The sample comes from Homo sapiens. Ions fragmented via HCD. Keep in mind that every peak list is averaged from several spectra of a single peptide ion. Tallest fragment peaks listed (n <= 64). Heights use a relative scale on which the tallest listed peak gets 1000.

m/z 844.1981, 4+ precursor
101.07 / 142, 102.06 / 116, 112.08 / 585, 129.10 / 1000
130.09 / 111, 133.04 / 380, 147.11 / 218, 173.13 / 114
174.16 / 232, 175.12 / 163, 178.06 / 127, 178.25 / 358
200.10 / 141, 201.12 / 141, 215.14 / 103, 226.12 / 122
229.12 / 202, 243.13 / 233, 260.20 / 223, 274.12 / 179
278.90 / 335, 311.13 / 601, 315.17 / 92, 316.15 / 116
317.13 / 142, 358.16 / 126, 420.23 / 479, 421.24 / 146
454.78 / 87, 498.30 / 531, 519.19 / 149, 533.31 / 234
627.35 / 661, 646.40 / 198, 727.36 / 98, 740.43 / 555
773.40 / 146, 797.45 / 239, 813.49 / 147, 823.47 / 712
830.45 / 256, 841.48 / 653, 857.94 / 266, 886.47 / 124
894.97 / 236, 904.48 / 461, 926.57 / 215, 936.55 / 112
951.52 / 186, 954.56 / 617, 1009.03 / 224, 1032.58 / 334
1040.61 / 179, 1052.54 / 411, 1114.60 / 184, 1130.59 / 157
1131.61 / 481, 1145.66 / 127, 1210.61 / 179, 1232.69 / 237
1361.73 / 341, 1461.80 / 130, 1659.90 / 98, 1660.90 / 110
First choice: RILDELTLC(+57.02)RSDLEAQVESLKEELLC(+57.02)LK
Confidence: very strong
Theoretical neutral mass: 3372.7633 Da
Taxon: Homo sapiens
Order not shown by the fragments: R1-D4, A15-V17
Peaks accounted for: [(129.10, "y1-H2O"), (823.47, "b7-H2O"), (627.35, "b5"), (841.48, "b7"), (954.56, "b8"), (740.43, "b6"), (498.30, "b4"), (420.23, "y3"), (904.48, "y7"), (1052.54, "y18(2+)"), (133.04, "imm C(cam)"), (1361.73, "y11"), (1032.58, "y8"), (857.94, "b14(2+)"), (830.45, "y14(2+)"), (1232.69, "y10"), (894.97, "y15(2+)"), (533.31, "y4"), (243.13, "int(EL)"), (1009.03, "y17(2+)"), (260.20, "y2"), (147.11, "y1"), (926.57, "a8"), (229.12, "int(LD)"), (646.40, "y5"), (951.52, "y16(2+)"), (1114.60, "b9"), (274.12, "int(LC(+57.02))"), (1210.61, "y20(2+)"), (1130.59, "y19(2+)"), (813.49, "a7"), (421.24, "b7(2+)"), (101.07, "imm Q"), (200.10, "int(AQ)"), (201.12, "int(SL)"), (1145.66, "y9"), (358.16, "int(LDE)"), (886.47, "y7-H2O"), (102.06, "imm E"), (316.15, "int(SDL)"), (173.13, "int(SL-CO)"), (936.55, "b8-H2O"), (130.09, "y1-NH3"), (1660.90, "y14 iso1"), (215.14, "int(LT)"), (1659.90, "y14")]